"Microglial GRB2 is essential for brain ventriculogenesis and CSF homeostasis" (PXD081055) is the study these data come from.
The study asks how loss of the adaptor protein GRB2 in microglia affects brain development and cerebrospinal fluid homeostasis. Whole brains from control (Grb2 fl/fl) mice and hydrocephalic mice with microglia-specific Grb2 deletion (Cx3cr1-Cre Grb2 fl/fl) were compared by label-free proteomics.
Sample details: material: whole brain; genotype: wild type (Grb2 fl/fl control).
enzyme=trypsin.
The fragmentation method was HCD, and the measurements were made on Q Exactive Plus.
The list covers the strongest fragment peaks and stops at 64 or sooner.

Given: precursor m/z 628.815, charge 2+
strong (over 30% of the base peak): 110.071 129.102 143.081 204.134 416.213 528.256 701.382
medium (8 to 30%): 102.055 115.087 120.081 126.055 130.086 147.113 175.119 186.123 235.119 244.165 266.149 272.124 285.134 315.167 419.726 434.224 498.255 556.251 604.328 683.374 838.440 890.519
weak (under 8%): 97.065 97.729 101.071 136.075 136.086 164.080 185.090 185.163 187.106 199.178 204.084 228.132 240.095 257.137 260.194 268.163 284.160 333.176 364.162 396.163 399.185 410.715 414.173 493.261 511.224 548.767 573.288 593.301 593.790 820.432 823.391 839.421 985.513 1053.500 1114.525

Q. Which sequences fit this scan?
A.
- AAEFHPGLTEGK - almost certain

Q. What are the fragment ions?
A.
102.055  immonium E
110.071  immonium H
115.087  a2
120.081  immonium F
129.102  y1-H2O
130.086  y1-NH3
143.081  b2
147.113  y1
186.123  y2-H2O
187.106  y2-NH3
204.134  y2
235.119  int(HP)
268.163  int(PGL)
272.124  b3
285.134  int(FH)
315.167  y3-H2O
333.176  y3
410.715  y8-H2O^2+
416.213  y4-H2O
419.726  y8^2+
434.224  y4
493.261  y9^2+
498.255  int(PGLTE)
528.256  a5
556.251  b5
593.301  y11^2+
604.328  y6
683.374  y7-H2O
701.382  y7
820.432  y8-H2O
838.440  y8
985.513  y9
1053.500  b10

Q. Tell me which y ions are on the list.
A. y1, y2, y3, y4, y6, y7, y8, y9 and y11.

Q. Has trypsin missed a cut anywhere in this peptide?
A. Zero.

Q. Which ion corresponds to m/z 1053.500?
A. The m/z 1053.500 peak is b10, meaning the first 10 residues (AAEFHPGLTE), charge 1+.